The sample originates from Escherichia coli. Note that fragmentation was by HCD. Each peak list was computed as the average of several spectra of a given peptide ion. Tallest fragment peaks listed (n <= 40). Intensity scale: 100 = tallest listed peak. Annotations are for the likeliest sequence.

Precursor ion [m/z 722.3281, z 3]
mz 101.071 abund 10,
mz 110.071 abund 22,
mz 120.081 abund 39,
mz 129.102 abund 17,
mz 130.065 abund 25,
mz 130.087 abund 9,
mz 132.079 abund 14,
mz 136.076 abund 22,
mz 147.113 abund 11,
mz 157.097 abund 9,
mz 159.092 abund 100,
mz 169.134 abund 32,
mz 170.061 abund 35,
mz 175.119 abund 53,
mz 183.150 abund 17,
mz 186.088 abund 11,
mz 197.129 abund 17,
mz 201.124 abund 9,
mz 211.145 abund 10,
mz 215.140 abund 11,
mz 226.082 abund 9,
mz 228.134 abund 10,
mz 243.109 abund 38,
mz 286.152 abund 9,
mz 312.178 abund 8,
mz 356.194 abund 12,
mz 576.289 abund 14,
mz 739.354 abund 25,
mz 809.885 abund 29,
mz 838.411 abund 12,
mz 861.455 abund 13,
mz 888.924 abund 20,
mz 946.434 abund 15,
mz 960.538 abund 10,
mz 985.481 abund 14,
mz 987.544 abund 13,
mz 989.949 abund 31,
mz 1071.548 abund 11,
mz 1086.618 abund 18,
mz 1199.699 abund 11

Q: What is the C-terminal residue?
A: R, arginine.

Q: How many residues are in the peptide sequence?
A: 18 amino acid residues.

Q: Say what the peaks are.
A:
175.12	y1
576.29	y4
739.35	y5
985.48	y7
809.89	y13++
888.92	y15++
946.43	y16++
989.95	y17++
286.15	y2-NH3
169.13	internal PV-CO
197.13	internal PV
201.12	internal VT
101.07	Q immonium
120.08	F immonium
136.08	Y immonium
159.09	W immonium

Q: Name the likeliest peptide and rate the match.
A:
  WSDGTPVTAQDFVYSWQR and a sodium ion in place of a proton (+21.982 Da), position not fixed by the fragments, probability 99%

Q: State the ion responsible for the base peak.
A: m/z 159.092 is identified as W immonium, representing the immonium ion of tryptophan.